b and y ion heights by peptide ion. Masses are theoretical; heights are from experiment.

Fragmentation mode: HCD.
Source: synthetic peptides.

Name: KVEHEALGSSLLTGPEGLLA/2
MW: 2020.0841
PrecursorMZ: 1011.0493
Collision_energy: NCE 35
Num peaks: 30
203.139 588 y2+
228.171 88 b2+
316.223 59 y3+
357.213 118 b3+
373.245 29 y4+
494.272 470 b4+
519.764 264 b10++
576.306 411 b11++
599.340 558 y6+
623.315 558 b5+
632.848 323 b12++
656.361 470 y7+
683.372 264 b13++
694.352 676 b6+
711.883 294 b14++
757.409 206 y8+
760.409 147 b15++
807.436 999 b7+
824.931 176 b16++
853.441 588 b17++
864.457 353 b8+
870.493 59 y9+
909.983 264 b18++
951.489 294 b9+
966.525 88 b19++
1038.521 353 b10+
1151.605 646 b11+
1264.690 793 b12+
1365.737 323 b13+
1422.759 206 b14+

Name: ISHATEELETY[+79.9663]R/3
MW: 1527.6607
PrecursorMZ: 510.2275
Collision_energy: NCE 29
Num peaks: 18
175.119 120 y1+
201.123 80 b2+
260.102 90 y3++
320.158 20 b6++
338.182 80 b3+
381.165 80 y5++
384.680 110 b7++
409.219 140 b4+
418.149 210 y2+
441.222 20 b8++
510.267 490 b5+
519.196 999 y3+
639.310 200 b6+
648.239 659 y4+
761.323 250 y5+
768.352 799 b7+
881.436 190 b8+
890.366 20 y6+

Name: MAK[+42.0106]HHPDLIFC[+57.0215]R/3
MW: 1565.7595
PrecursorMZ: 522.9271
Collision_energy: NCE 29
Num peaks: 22
175.119 80 y1+
203.085 110 b2+
298.155 10 y4++
324.158 70 b5++
335.150 60 y2+
373.190 170 b3+
430.198 380 b7++
460.737 490 y7++
482.218 400 y3+
486.740 130 b8++
510.249 110 b4+
529.266 210 y8++
543.282 80 b9++
595.302 270 y4+
597.795 320 y9++
647.308 320 b5+
682.848 509 y10++
708.386 450 y5+
718.367 999 y11++
823.413 210 y6+
920.466 719 y7+
1057.525 170 y8+

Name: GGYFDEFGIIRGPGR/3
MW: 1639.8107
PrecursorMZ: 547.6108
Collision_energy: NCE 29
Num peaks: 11
278.114 130 b3+
328.204 10 y6++
384.746 20 y7++
386.215 10 y4+
413.256 70 y8++
486.791 160 y9++
542.316 30 y5+
551.312 270 y10++
608.825 859 y11++
682.359 999 y12++
763.891 80 y13++

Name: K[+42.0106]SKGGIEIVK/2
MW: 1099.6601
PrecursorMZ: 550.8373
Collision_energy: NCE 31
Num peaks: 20
147.113 949 y1+
246.181 609 y2+
258.145 250 b2+
359.265 160 y3+
371.708 350 b7++
386.240 70 b3+
422.269 100 y8++
428.250 190 b8++
443.261 70 b4+
465.785 80 y9++
488.308 50 y4+
500.283 50 b5+
613.367 200 b6+
658.413 60 y6+
715.435 460 y7+
742.409 999 b7+
843.530 370 y8+
855.493 939 b8+
930.562 290 y9+
954.562 370 b9+

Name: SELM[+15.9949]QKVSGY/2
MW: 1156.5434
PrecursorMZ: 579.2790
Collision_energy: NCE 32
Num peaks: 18
182.081 749 y1+
217.082 999 b2+
239.103 500 y2+
326.135 230 y3+
330.166 260 b3+
414.700 110 y7++
425.203 40 y4+
471.242 350 y8++
477.201 130 b4+
553.298 270 y5+
605.260 100 b5+
681.357 410 y6+
733.355 80 b6+
828.392 559 y7+
832.423 250 b7+
919.455 140 b8+
941.476 340 y8+
976.477 70 b9+

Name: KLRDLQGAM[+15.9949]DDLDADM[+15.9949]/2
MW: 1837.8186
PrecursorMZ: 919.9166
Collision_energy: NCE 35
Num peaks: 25
166.053 969 y1+
242.186 20 b2+
281.080 999 y2+
352.117 280 y3+
398.287 120 b3+
441.761 90 b8++
467.144 140 y4+
513.314 260 b4+
515.279 80 b9++
572.793 170 b10++
580.228 70 y5+
626.398 200 b5+
630.306 519 b11++
686.848 90 b12++
744.362 450 b13++
754.457 539 b6+
779.880 90 b14++
811.478 200 b7+
837.394 210 b15++
882.516 320 b8+
1029.551 70 b9+
1144.578 80 b10+
1259.605 160 b11+
1372.689 30 b12+
1487.716 60 b13+

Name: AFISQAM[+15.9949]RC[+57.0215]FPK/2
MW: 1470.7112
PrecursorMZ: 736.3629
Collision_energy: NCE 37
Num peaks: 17
147.113 230 y1+
219.113 999 b2+
244.166 759 y2+
332.197 150 b3+
391.234 90 y3+
419.229 70 b4+
551.265 50 y4+
570.768 50 y9++
707.366 110 y5+
854.401 40 y6+
921.461 30 b8+
925.438 100 y7+
1053.497 90 y8+
1081.492 30 b9+
1140.529 160 y9+
1228.560 70 b10+
1253.613 40 y10+

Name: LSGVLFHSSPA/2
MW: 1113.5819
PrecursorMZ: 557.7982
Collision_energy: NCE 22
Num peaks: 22
187.108 999 y2+
201.123 390 b2+
258.145 80 b3+
274.140 40 y3+
357.213 300 b4+
361.172 20 y4+
379.695 20 y7++
457.740 80 y9++
464.748 40 b9++
470.297 120 b5+
498.231 120 y5+
501.256 90 y10++
513.274 50 b10++
617.366 40 b6+
645.299 350 y6+
754.425 50 b7+
758.383 629 y7+
841.457 50 b8+
857.452 80 y8+
914.473 729 y9+
928.489 849 b9+
1001.505 410 y10+